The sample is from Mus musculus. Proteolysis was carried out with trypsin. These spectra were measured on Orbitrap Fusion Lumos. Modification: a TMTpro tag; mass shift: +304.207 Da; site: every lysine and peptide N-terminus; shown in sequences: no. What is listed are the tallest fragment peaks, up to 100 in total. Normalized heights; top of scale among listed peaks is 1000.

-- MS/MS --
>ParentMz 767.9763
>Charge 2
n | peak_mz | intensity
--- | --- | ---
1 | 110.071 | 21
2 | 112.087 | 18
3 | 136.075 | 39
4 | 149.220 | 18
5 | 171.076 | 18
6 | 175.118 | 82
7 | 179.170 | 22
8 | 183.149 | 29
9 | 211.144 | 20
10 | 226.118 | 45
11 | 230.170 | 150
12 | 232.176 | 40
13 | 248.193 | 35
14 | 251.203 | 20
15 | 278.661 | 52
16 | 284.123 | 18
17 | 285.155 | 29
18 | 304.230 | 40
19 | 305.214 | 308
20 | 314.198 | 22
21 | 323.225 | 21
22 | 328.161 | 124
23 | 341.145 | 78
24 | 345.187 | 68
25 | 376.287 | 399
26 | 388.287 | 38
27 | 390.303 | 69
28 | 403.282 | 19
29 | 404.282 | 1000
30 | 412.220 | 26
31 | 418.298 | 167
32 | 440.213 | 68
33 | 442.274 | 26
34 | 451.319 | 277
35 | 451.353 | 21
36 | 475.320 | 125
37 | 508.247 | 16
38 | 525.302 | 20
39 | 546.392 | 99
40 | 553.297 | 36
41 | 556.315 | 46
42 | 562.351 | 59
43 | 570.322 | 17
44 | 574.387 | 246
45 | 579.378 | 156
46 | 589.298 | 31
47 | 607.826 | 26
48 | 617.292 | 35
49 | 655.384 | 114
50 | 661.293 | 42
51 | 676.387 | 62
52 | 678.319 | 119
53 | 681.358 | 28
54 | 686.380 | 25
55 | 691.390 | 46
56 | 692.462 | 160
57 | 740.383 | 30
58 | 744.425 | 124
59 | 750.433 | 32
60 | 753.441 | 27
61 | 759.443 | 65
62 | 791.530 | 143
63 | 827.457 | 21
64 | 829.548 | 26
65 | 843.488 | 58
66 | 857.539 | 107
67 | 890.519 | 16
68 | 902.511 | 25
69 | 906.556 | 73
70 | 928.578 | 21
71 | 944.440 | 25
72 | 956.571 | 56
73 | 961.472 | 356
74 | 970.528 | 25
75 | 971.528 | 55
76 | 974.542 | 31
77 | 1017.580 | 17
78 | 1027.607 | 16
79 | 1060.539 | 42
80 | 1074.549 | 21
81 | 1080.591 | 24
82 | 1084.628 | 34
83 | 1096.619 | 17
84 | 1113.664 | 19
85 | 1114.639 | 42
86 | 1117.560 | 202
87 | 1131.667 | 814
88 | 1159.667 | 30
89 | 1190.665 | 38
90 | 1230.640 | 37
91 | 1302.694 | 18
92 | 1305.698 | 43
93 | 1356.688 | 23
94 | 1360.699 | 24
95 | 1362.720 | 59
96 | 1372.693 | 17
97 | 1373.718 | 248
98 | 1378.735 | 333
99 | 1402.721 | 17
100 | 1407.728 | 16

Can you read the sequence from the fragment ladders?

The 2+ precursor at m/z 767.9763 corresponds to a neutral mass of 1533.938 Da.

Reading the y ions from the C-terminus, with water plus a proton (19.018) as the start:
y1 451.319: +432.301 = K(+304.21)
y2 579.378: +128.059 = Q
y3 692.462: +113.084 = L/I
y4 791.530: +99.068 = V
y5 906.556: +115.026 = D
y7 1131.667: +225.111 = a gap (could be P + Q, in either order)
Going from the last y ion to the whole peptide (MH+): 403.28 = V with the terminal +304.21

b ladder (N-terminus first), start = proton (1.007):
b1 404.282: +403.275 = V with the terminal +304.21
b? 744.425: +340.143 = a gap, not read here
b? 843.488: +99.063 = V
b? 956.571: +113.083 = L/I
b? 1084.628: +128.057 = Q
MH+ - H2O - last b ion: 432.31 = K(+304.21)

Partial sequence: V<225.111>DVLQK. Mass does not tell L from I, so L stands for either.

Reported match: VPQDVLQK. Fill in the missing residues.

PQ accounts for the 225.111 gap (calc. 225.111).
Whole peptide: calculated 1533.938 Da, measured 1533.938.

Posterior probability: 0.99
Matched peaks:
ion	m/z
y1	451.32
y2	579.38
y3	692.46
y4	791.53
y5	906.56
y7	1131.67
b1	404.28
b4	744.43
b5	843.49
b6	956.57
b7	1084.63
y2-NH3	562.35
y6-NH3	1017.58
y7-H2O	1113.66
y7-NH3	1114.64
a1	376.29
a6	928.58
internal PQ	226.12
internal PQD	341.15
internal PQDV	440.21
internal PQDVL	553.30
internal PQDVLQ	681.36
cleaved tag	305.21